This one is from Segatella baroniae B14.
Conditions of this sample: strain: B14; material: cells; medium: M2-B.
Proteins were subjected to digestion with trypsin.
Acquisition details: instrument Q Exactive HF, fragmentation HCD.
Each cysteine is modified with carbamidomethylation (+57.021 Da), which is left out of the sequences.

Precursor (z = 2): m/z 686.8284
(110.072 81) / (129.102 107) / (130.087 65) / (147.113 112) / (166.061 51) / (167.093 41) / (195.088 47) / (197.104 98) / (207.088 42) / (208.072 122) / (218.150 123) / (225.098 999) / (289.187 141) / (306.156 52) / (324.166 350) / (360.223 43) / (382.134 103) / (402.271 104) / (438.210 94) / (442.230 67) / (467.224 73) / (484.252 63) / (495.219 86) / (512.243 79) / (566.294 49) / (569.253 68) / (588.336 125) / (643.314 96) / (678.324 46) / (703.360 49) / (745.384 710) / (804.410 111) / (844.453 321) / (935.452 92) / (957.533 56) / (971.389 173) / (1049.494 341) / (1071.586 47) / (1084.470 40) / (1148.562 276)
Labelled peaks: imm. H 110.072, y1-H2O 129.102, y1-NH3 130.087, y1 147.113, a2 197.104, b2-H2O 207.088, y2 218.150, b2 225.098, y3 289.187, b3-H2O 306.156, b3 324.166, y4 402.271, b4 438.210, b5 569.253, y6 588.336, y12²⁺ 643.314, p-NH3²⁺ 678.324, y7 703.360, y8 804.410, y9 935.452, b9 971.389, y10 1049.494, b10 1084.470, y11 1148.562
Rank 1: SHVNMTDGEIAAK (0.99)
PTMs: none | Molecular formula: C56H93N17O21S | Matched intensity: 66% | Backbone bonds with an ion: 11 of 12 | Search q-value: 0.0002 | Source protein: S-adenosylmethionine synthase (metK, D8DT36) | Protein positions: 331-343 | Precursor neutral mass: 1371.642 Da | Stretches of unproven order: G8-E9